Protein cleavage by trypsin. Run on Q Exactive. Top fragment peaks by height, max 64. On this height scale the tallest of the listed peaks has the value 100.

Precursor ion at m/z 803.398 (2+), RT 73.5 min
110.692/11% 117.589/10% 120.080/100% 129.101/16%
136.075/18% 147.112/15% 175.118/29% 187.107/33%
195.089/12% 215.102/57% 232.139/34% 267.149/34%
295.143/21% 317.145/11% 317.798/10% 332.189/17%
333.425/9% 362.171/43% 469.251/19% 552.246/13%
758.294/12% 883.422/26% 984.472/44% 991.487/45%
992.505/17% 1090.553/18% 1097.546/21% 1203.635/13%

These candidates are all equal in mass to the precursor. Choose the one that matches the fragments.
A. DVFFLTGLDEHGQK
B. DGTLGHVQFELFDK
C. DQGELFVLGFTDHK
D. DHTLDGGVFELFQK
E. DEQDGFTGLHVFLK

Option A.

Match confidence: almost certain
Assigned peaks:
- imm. F, 120.080
- b2, 215.102
- y9, 984.472
- b3, 362.171
- internal FF-CO, 267.149
- a2, 187.107
- y8, 883.422
- y10, 1097.546
- internal FF, 295.143
- y4, 469.251
- y3, 332.189
- y1-H2O, 129.101
- y1, 147.112
- internal HG, 195.089